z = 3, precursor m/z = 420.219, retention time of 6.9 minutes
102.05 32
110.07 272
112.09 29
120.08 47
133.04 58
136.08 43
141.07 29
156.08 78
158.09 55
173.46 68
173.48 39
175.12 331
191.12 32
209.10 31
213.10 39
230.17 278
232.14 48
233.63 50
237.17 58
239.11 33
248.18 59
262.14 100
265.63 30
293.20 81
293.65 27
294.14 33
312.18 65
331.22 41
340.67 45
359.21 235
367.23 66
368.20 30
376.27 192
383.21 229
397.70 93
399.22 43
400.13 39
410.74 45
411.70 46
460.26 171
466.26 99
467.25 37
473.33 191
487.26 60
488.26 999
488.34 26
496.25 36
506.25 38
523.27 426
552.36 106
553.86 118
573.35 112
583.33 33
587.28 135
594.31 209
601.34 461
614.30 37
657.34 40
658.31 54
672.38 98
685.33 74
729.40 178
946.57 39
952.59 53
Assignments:
m/z 175.12: y1 +R
m/z 312.18: y2 +H
m/z 383.21: y3 +A
m/z 265.63: y4^2 +M[Oxidation]
m/z 587.28: y5 +G
m/z 294.14: y5^2
m/z 658.31: y6 +A
m/z 359.21: b1 +[TMT6plex]-E
m/z 488.26: b2 +E
m/z 601.34: b3 +L
m/z 672.38: b4 +A
m/z 729.40: b5 +G
m/z 158.09: y1-17
m/z 466.26: y4-64
m/z 233.63: y4-64^2
m/z 523.27: y5-64
m/z 262.14: y5-64^2
m/z 594.31: y6-64
m/z 583.33: b3-18
m/z 331.22: a1
m/z 460.26: a2
m/z 573.35: a3
m/z 209.10: int AH
m/z 102.05: Imm-E
m/z 110.07: Imm-H
m/z 112.09: Imm-R-17
m/z 230.17: whole tag
Peptide call: [TMT6plex]-EELAGM[Oxidation]AHR
P(correct): 99%
Competing matches: none
Mods: a TMT 6/10/11-plex tag on the N-terminus and oxidation on M6
Calculated monoisotopic mass: 1257.6339 Da
Intensity explained: 69%
Backbone bonds with an ion: 8 of 8
From protein: Aspartate aminotransferase (CHLRE_09g387726v5, A8J129)
Neutral mass: 1257.635 Da
Stretches of unproven order: none

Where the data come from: This sample is of Chlamydomonas reinhardtii origin. Experimental condition: material: extracellular vesicles from culture medium. Enzyme used for proteolysis: trypsin. Instrument = Orbitrap Fusion; fragmentation = HCD.